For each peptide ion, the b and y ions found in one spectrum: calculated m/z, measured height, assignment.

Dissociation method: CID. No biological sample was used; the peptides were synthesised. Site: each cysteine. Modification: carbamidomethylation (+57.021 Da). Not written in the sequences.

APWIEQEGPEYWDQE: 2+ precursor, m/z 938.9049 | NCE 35
276.119	3	y2
355.176	8	b3
391.146	25	y3
468.261	16	b4
577.225	42	y4
597.303	30	b5
725.362	20	b6
740.289	50	y5
854.404	63	b7
869.331	4	y6
911.426	31	b8
966.384	22	y7
1008.479	3	b9
1023.405	51	y8
1137.521	73	b10
1152.448	19	y9
1280.507	26	y10
1300.584	100	b11
1409.549	20	y11
1486.664	68	b12
1522.633	3	y12
1601.691	17	b13

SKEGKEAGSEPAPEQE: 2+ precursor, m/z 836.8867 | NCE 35
276.119	8	y2
345.177	4	b3
402.198	2	b4
405.162	1	y3
502.214	100	y4
530.293	12	b5
573.251	5	y5
659.336	7	b6
664.802	1	y13 2+
670.304	88	y6
699.331	6	b14 2+
729.323	4	y14 2+
730.373	23	b7
763.360	66	b15 2+
787.394	15	b8
793.371	4	y15 2+
799.347	8	y7
874.427	15	b9
886.379	5	y8
943.400	10	y9
1003.469	84	b10
1014.437	11	y10
1100.522	4	b11
1143.480	6	y11
1171.559	98	b12
1268.612	1	b13
1271.575	2	y12
1328.596	7	y13
1397.654	12	b14
1457.639	7	y14

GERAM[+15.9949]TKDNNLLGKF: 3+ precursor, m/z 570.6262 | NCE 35
166.086	4	y1
187.071	4	b2
294.181	7	y2
343.172	9	b3
351.203	13	y3
395.697	4	b7 2+
414.210	7	b4
453.211	17	b8 2+
460.745	4	y8 2+
464.287	13	y4
510.232	15	b9 2+
524.793	9	y9 2+
561.245	22	b5
575.317	4	y10 2+
577.371	4	y5
623.796	15	b11 2+
648.834	17	y11 2+
662.293	22	b6
680.338	61	b12 2+
684.353	11	y12 2+
691.414	20	y6
708.849	52	b13 2+
762.404	7	y13 2+
772.896	100	b14 2+
790.388	20	b7
805.457	11	y7
826.925	2	y14 2+
905.415	4	b8
920.484	11	y8

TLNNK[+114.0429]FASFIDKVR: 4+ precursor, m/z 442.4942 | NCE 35
215.139	8	b2
312.515	3	y8 3+
329.182	4	b3
343.185	13	b5 2+
361.538	5	y9 3+
389.235	3	y6 2+
416.719	5	b6 2+
432.751	14	y7 2+
468.269	50	y8 2+
480.265	10	y11 3+
517.309	2	y4
518.279	100	y12 3+
541.803	58	y9 2+
555.974	11	y13 3+
662.872	2	y10 2+
685.363	2	b5

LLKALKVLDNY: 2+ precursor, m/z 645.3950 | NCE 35
227.175	5	b2
296.124	9	y2
355.270	5	b3
376.203	3	y6 2+
383.781	3	b7 2+
411.151	8	y3
426.307	18	b4
432.745	2	y7 2+
440.323	2	b8 2+
468.263	2	y8 2+
497.837	8	b9 2+
524.235	15	y4
532.311	100	y9 2+
539.392	26	b5
554.858	32	b10 2+
588.853	12	y10 2+
623.304	20	y5
667.487	7	b6
751.398	23	y6
766.555	19	b7
864.483	28	y7
879.639	29	b8
935.520	54	y8
994.666	24	b9
1063.615	19	y9
1108.709	5	b10

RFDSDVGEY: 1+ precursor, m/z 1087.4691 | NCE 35
419.204	32	b3
506.236	6	b4
621.263	100	b5
720.331	7	b6
777.353	7	b7
906.395	53	b8

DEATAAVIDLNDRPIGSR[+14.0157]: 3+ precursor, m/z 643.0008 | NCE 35
245.077	14	b2
272.166	1	y5 2+
316.114	9	b3
350.217	2	y6 2+
417.162	9	b4
464.752	6	y8 2+
488.199	7	b5
521.294	12	y9 2+
543.325	6	y5
559.236	12	b6
578.807	25	y10 2+
635.349	34	y11 2+
658.304	6	b7
684.883	56	y12 2+
692.839	3	b13 2+
720.402	86	y13 2+
755.920	62	y14 2+
771.388	6	b8
806.444	62	y15 2+
826.418	3	b16 2+
841.963	100	y16 2+
869.934	2	b17 2+
886.415	2	b9
999.499	2	b10

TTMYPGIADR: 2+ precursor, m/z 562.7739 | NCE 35
175.119	9	y1
203.103	7	b2
290.146	2	y2
314.674	7	y6 2+
334.143	10	b3
361.183	8	y3
396.206	4	y7 2+
461.726	14	y8 2+
474.267	4	y4
497.206	36	b4
512.250	7	y9 2+
531.289	31	y5
594.259	3	b5
628.341	100	y6
764.365	5	b7
791.405	28	y7
835.402	1	b8
922.445	33	y8
950.429	3	b9

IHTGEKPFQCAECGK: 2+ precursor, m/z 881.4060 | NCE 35
251.150	6	b2
352.198	14	b3
364.165	13	y3
493.208	9	y4
538.262	18	b5
564.245	5	y5
612.779	6	y10 2+
635.306	2	b11 2+
666.357	21	b6
677.300	3	y11 2+
699.827	5	b12 2+
705.811	2	y12 2+
724.275	18	y6
756.334	69	y13 2+
763.410	2	b7
779.842	7	b13 2+
808.353	5	b14 2+
824.864	30	y14 2+
852.334	9	y7
910.478	5	b8
999.402	2	y8
1038.537	9	b9
1096.455	100	y9
1198.567	4	b10
1224.550	20	y10
1269.604	9	b11
1353.593	3	y11
1398.647	20	b12
1410.614	27	y12
1511.662	23	y13
1615.699	2	b14

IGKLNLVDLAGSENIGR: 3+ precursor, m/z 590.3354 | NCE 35
175.119	1	y1
232.140	10	y2
338.175	3	y6 2+
345.224	5	y3
366.685	5	y7 2+
369.747	5	b7 2+
402.204	11	y8 2+
412.292	1	b4
427.261	6	b8 2+
459.267	28	y4
483.803	28	b9 2+
516.259	11	y10 2+
519.321	44	b10 2+
526.335	11	b5
547.832	17	b11 2+
565.794	9	y11 2+
622.336	3	y12 2+
639.419	14	b6
655.869	15	b13 2+
675.342	24	y6
679.357	2	y13 2+
712.891	11	b14 2+
732.363	100	y7
738.487	22	b7
769.433	13	b15 2+
797.944	2	b16 2+
799.947	3	y15 2+
803.401	18	y8
828.457	4	y16 2+
853.514	11	b8
916.485	1	y9
966.598	9	b9
1031.512	2	y10
1037.635	6	b10
1094.657	1	b11

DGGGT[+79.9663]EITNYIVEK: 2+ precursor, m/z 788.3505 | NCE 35
230.077	1	b3
276.155	11	y2
287.099	12	b4
375.224	25	y3
433.735	3	y7 2+
488.308	27	y4
490.277	2	y8 2+
554.798	3	y9 2+
645.305	4	y10 2+
651.371	40	y5
673.816	17	y11 2+
702.326	44	y12 2+
710.239	32	b7
730.837	83	y13 2+
765.414	73	y6
811.287	8	b8
866.462	100	y7
925.330	9	b9
979.546	29	y8
1088.393	13	b10
1108.589	9	y9
1201.477	13	b11
1289.602	5	y10
1300.546	12	b12
1346.624	3	y11
1403.645	1	y12
1429.588	7	b13

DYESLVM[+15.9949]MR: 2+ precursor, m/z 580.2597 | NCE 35
175.119	2	y1
279.098	22	b2
306.159	15	y2
408.140	23	b3
441.215	11	y7 2+
453.195	47	y3
495.172	11	b4
522.746	4	y8 2+
552.263	100	y4
608.256	29	b5
665.347	17	y5
707.325	30	b6
752.379	56	y6
854.360	13	b7
881.422	35	y7
985.401	7	b8

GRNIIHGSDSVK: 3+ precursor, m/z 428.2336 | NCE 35
147.113	15	y1
214.130	2	b2
221.132	1	b4 2+
246.181	3	y2
268.140	2	y5 2+
277.674	2	b5 2+
296.650	2	y6 2+
328.173	11	b3
333.213	44	y3
346.204	47	b6 2+
365.180	74	y7 2+
374.714	17	b7 2+
418.230	19	b8 2+
441.257	42	b4
448.240	3	y4
475.744	65	b9 2+
478.264	6	y9 2+
519.260	67	b10 2+
535.272	25	y5
554.341	100	b5
568.794	23	b11 2+
592.294	82	y6
613.336	2	y11 2+
691.400	9	b6
729.353	38	y7
748.421	1	b7

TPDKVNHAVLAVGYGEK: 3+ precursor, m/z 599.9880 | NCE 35
199.108	4	b2
314.135	6	b3
333.177	6	y3
396.704	20	b7 2+
418.729	6	y8 2+
432.222	100	b8 2+
442.230	3	b4
468.263	7	y9 2+
481.756	83	b9 2+
496.240	8	y4
503.782	3	y10 2+
538.298	51	b10 2+
541.298	3	b5
553.262	42	y5
572.311	10	y11 2+
573.817	41	b11 2+
623.351	32	b12 2+
629.333	4	y12 2+
651.862	6	b13 2+
652.330	48	y6
655.341	3	b6
678.867	6	y13 2+
723.367	67	y7
733.394	6	b14 2+
742.915	16	y14 2+
761.904	3	b15 2+
792.400	10	b7
800.428	19	y15 2+
826.426	11	b16 2+
836.451	95	y8
848.954	6	y16 2+
863.437	2	b8
935.520	70	y9
962.505	2	b9
1006.557	12	y10